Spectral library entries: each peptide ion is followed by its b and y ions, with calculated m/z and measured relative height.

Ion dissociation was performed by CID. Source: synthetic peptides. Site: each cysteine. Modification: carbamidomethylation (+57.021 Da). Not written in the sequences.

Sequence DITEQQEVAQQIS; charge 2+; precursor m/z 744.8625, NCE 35
219.134	3	y2+
229.118	4	b2+
330.166	14	b3+
347.193	14	y3+
459.209	12	b4+
475.251	18	y4+
546.288	55	y5+
587.267	29	b5+
645.357	52	y6+
715.326	34	b6+
774.399	23	y7+
844.368	39	b7+
902.458	25	y8+
943.437	100	b8+
1014.474	51	b9+
1030.516	16	y9+
1142.532	34	b10+
1159.559	8	y10+
1260.607	3	y11+
1270.591	38	b11+

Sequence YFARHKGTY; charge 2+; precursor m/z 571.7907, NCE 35
182.081	9	y1+
283.129	53	y2+
303.156	1	y5++
311.139	13	b2+
338.172	1	b5++
340.150	6	y3+
381.206	1	y6++
382.176	3	b3+
402.219	82	b6++
416.725	18	y7++
430.730	22	b7++
468.245	35	y4+
481.254	100	b8++
490.259	75	y8++
538.277	27	b4+
605.304	11	y5+
675.336	42	b5+
761.405	10	y6+
803.431	61	b6+
832.442	41	y7+
860.453	14	b7+
961.500	1	b8+
979.511	4	y8+

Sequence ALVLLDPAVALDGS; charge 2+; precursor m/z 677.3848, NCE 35
278.098	11	y3+
284.197	8	b3+
391.182	9	y4+
397.281	17	b4+
462.219	28	y5+
510.365	60	b5+
561.288	10	y6+
625.392	60	b6+
632.325	13	y7+
722.445	2	b7+
729.378	45	y8+
793.482	8	b8+
844.405	100	y9+
892.550	47	b9+
957.489	11	y10+
963.587	18	b10+
1070.573	8	y11+
1076.671	24	b11+
1169.641	1	y12+
1248.720	1	b13+

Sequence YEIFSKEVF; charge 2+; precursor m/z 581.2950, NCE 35
166.086	7	y1+
265.155	38	y2+
293.113	74	b2+
305.166	1	y5++
384.700	1	b6++
394.197	2	y3+
406.197	25	b3+
435.242	5	y7++
449.221	5	b7++
498.755	32	b8++
522.292	8	y4+
553.266	11	b4+
609.324	28	y5+
640.298	4	b5+
756.393	70	y6+
768.393	5	b6+
869.477	94	y7+
897.435	27	b7+
996.504	100	b8+
998.519	4	y8+

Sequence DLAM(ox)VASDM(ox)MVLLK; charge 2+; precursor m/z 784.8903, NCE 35
229.118	1	b2+
260.197	7	y2+
300.155	6	b3+
373.281	28	y3+
433.230	2	y7++
447.191	20	b4+
472.349	10	y4+
512.264	2	y9++
546.259	31	b5+
603.390	7	y5+
617.296	24	b6+
635.316	24	y11++
670.835	21	y12++
704.328	11	b7+
727.377	4	y13++
750.425	8	y6+
819.355	4	b8+
865.452	20	y7+
952.484	67	y8+
966.391	5	b9+
1023.521	100	y9+
1097.431	9	b10+
1122.590	31	y10+
1196.500	39	b11+
1269.625	7	y11+
1309.584	17	b12+
1340.662	1	y12+
1422.668	25	b13+
1453.746	1	y13+

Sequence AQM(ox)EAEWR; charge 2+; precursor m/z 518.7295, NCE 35
175.119	5	y1+
200.103	25	b2+
281.143	1	y4++
347.138	9	b3+
361.198	34	y2+
419.182	16	y6++
476.181	7	b4+
483.211	11	y7++
490.241	18	y3+
547.218	7	b5+
561.278	19	y4+
676.261	15	b6+
690.321	33	y5+
837.356	100	y6+
862.340	6	b7+